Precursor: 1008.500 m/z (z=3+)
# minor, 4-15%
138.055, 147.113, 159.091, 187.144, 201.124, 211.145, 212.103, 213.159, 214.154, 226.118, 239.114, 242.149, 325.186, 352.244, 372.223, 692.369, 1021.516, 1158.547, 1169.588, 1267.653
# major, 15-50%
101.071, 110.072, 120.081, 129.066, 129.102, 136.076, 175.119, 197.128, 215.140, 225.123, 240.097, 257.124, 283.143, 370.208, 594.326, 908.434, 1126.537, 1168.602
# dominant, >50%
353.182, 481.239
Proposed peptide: QLQQLISFSMAWAN[Deamidated]HVFLGC[Carbamidomethyl]RYPQK
P(correct): 45%
Other candidates: QLQQ[Deamidated]LISFSMAWANHVFLGC[Carbamidomethyl]RYPQK (20%); QLQQLISFSMAWANHVFLGC[Carbamidomethyl]RYPQK with an M+1 precursor (20%)
From protein: CDKN2A-interacting protein (CDKN2AIP, Q9NXV6) | Protein's organism: Homo sapiens
Matched peaks, assuming the first: 353.182: b3-NH3+ | 481.239: b4-NH3+ | 120.081: imm F | 257.124: QQ internal | 101.071: a1+ | 129.102: y1-H2O+ | 594.326: b5-NH3+ | 136.076: imm Y | 225.123: b2-NH3+ | 370.208: b3+ | 110.072: imm H | 1168.602: y9+ | 908.434: y7+ | 226.118: PQ internal | 159.091: imm W | 1021.516: y8+ | 201.124: IS internal | 242.149: b2+ | 372.223: y3+ | 147.113: y1+ | 214.154: a2+ | 1267.653: y10+ | 1158.547: b20-NH3++

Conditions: The sample is from Homo sapiens. The sample: material: peripheral blood mononuclear cells; treatment: inflammatory stimulation plus dexamethasone; extract: nuclear proteins; method: Q Exactive LC-MS/MS. Cleavage enzyme: trypsin. The method of fragmentation was HCD.